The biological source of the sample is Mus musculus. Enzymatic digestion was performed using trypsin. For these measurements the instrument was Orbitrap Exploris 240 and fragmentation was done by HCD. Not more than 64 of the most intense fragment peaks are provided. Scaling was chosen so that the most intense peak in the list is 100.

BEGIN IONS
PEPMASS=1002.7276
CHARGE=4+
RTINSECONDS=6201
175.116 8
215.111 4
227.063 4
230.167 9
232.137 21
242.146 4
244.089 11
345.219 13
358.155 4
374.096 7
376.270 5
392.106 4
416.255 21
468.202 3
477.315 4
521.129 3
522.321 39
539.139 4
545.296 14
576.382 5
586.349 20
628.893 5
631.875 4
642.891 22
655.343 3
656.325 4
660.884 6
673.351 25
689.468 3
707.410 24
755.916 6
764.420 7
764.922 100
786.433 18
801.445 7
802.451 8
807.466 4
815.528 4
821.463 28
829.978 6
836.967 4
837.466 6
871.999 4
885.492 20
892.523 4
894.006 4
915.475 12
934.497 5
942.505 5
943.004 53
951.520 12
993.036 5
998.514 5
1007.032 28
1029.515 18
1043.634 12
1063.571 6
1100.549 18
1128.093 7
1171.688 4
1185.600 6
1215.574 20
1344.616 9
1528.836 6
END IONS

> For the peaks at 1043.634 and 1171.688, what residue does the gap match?
The peaks are 128.054 apart, matching glutamine (Q) with residue mass 128.059.

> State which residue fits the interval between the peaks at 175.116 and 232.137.
Peak-to-peak difference 57.021; matches glycine (G), residue mass 57.021.

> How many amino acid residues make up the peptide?
A total of 30 residues.

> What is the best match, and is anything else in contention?
[TMT6plex]-EVK[TMT6plex]IDQIEDLQDQLEDM[Oxidation]M[Oxidation]EDANEIQEALGR
How sure: 99%

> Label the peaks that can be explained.
175.12,y1
215.11,y2-NH3
230.17,tag ion
232.14,y2
242.15,int. QI
244.09,int. DQ
345.22,y3
358.16,int. IED
374.10,int. EDM[Oxidation]-H2O
392.11,int. EDM[Oxidation]
416.26,y4
522.32,b5²⁺
539.14,int. EDM[Oxidation]M[Oxidation]
545.30,y5
586.35,b6²⁺
642.89,b7²⁺
655.34,y6-H2O
656.33,y6-NH3
673.35,y6
707.41,b8²⁺
755.92,b9-H2O²⁺
764.92,b9²⁺
786.43,y7
815.53,b3
821.46,b10²⁺
885.49,b11²⁺
915.48,y8
934.50,b12-NH3²⁺
943.00,b12²⁺
998.51,b13-NH3²⁺
1007.03,b13²⁺
1029.52,y9
1043.63,b5
1063.57,b14²⁺
1100.55,y10
1128.09,b15²⁺
1171.69,b6
1185.60,b16²⁺
1215.57,y11
1344.62,y12
1528.84,b9

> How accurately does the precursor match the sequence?
The theoretical value, m/z 1002.7421, yields a relative error of -14.5 ppm.

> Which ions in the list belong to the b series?
b3, b5, b6, b7, b8, b9, b10, b11, b12, b13, b14, b15 and b16.

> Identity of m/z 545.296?
You are looking at y5 at m/z 545.296, which corresponds to the last 5 residues (EALGR), charge 1+.

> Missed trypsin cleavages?
1 skipped, after K3.